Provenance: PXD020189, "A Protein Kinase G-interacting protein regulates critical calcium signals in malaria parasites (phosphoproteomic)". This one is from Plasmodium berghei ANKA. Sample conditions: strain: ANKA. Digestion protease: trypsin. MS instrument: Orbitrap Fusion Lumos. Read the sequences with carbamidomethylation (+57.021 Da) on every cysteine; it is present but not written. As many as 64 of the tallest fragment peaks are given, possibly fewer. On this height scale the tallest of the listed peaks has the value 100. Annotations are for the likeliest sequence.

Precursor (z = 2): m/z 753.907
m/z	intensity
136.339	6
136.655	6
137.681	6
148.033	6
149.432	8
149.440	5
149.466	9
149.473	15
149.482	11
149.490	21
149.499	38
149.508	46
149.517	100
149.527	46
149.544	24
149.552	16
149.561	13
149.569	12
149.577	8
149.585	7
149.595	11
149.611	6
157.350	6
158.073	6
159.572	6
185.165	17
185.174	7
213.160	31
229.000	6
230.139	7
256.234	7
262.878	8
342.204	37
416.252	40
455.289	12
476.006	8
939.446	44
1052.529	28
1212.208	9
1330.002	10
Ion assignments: 185.165 = a2+; 213.160 = b2+; 342.204 = b3+; 416.252 = y4+; 455.289 = b4+; 939.446 = y9+; 1052.529 = y10+
Peptide candidates:
1. VIEILGSDTYPATK (0.90)
Monoisotopic mass: 1505.7977 Da; Intensity explained: 29%; Cleavages seen: 5 of 13; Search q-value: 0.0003; Source protein: Sad1/UNC domain-containing protein, putative (PBANKA_1303200, A0A509ARC5); Location: 128-141; Organism: Plasmodium berghei